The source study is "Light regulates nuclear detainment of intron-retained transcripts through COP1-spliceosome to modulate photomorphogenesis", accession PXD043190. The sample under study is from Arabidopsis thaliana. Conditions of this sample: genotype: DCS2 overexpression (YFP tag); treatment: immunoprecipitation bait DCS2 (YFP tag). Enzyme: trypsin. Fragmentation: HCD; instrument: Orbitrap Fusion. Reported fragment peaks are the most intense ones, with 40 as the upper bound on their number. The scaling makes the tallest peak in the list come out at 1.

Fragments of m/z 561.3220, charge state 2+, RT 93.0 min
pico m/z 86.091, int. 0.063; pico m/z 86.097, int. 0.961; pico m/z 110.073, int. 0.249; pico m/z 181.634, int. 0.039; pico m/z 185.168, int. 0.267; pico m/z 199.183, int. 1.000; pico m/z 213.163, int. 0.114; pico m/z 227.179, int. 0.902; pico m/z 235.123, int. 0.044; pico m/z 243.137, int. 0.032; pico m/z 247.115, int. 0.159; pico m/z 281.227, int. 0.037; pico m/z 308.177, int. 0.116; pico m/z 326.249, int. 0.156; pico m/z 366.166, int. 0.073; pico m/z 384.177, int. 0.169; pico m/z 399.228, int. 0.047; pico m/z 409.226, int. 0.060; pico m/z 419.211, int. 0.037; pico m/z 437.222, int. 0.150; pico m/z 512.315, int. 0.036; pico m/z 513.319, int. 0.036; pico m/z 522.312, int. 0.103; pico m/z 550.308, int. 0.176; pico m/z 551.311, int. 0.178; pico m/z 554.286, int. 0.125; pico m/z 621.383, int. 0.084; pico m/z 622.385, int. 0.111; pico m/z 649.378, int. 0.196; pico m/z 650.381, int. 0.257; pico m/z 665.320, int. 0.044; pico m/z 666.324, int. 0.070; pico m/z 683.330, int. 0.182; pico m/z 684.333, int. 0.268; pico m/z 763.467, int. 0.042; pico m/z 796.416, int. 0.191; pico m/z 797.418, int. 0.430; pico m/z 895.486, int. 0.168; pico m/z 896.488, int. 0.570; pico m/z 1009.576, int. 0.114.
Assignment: ILVIEGLHPM
Conf.: 0.99
Formula: C52H88N12O13S
Monoisotopic mass: 1120.6315 Da
Mass error: -1.8 ppm
Intensity explained: 64%
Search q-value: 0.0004
From protein: Phosphoribulokinase, chloroplastic (At1g32060, P25697)
Location: 166-175
Species: Arabidopsis thaliana
Measured neutral mass: 1120.629 Da
Peak identities:
m/z 247.115: y2+
m/z 384.177: y3+
m/z 554.286: y5+
m/z 683.330: y6+
m/z 796.416: y7+
m/z 895.486: y8+
m/z 227.179: b2+
m/z 326.249: b3+
m/z 366.166: y3-H2O+
m/z 665.320: y6-H2O+
m/z 199.183: a2+
m/z 185.168: internal-LV-CO
m/z 213.163: internal-LV
m/z 235.123: internal-HP
m/z 243.137: internal-IE
m/z 308.177: internal-GLH
m/z 399.228: internal-VIEG
m/z 437.222: internal-EGLH
m/z 86.097: immonium L/I
m/z 110.073: immonium H